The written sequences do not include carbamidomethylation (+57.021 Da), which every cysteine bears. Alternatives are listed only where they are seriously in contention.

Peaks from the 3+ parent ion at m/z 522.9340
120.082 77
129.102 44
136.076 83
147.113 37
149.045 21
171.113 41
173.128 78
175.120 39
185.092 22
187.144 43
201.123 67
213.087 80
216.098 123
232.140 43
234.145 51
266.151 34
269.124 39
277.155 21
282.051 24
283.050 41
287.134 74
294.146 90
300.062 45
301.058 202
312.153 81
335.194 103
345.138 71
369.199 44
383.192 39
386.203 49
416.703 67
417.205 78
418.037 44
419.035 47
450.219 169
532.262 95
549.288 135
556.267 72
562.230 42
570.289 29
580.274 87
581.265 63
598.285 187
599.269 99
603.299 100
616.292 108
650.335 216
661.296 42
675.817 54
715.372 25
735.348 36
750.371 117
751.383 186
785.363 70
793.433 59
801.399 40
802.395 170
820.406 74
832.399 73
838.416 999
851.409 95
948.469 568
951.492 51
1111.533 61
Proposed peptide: ETVANTISTTVDTSK
Conf.: 99%
Modified residues: none
Precursor error: +1.1 ppm
Share of listed intensity explained: 52%
Cleavages seen: 9 of 14
Protein: Perilipin-4-like isoform X1 (LOC113502218, A0A7E5WFK9)
Position in protein: 328-342
Precursor neutral mass: 1565.780 Da
Residues whose order the peaks leave open: E1-T6
Peak identities: 838.42 = y8, 650.34 = y6, 598.29 = b6-H2O, 751.38 = y7, 450.22 = y4, 549.29 = y5, 216.10 = internal NT, 616.29 = b6, 335.19 = y3, 599.27 = b6-NH3, 532.26 = y5-NH3, 312.15 = b3-H2O, 213.09 = b2-H2O, 173.13 = internal TV-CO, 287.13 = internal ANT, 820.41 = y8-H2O, 201.12 = internal TV, 234.15 = y2, 951.49 = y9, 386.20 = internal TVAN, 129.10 = y1-H2O, 171.11 = internal VA, 383.19 = b4-H2O, 269.12 = internal ANT-H2O, 147.11 = y1

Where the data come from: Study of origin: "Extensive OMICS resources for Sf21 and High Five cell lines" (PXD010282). Organisms in this study: Spodoptera frugiperda and Trichoplusia ni. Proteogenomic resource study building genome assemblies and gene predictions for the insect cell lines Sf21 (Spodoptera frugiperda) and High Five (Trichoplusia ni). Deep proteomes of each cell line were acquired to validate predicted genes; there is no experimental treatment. Recorded for this sample: strain: High Five; material: cells; extract: tryptic peptides, high pH reversed-phase prefractionated; method: MaxQuant Andromeda peak list, HCD FTMS. Proteins were proteolysed with trypsin. Where isotope peaks gave a fragment's charge, it was converted to its singly charged m/z.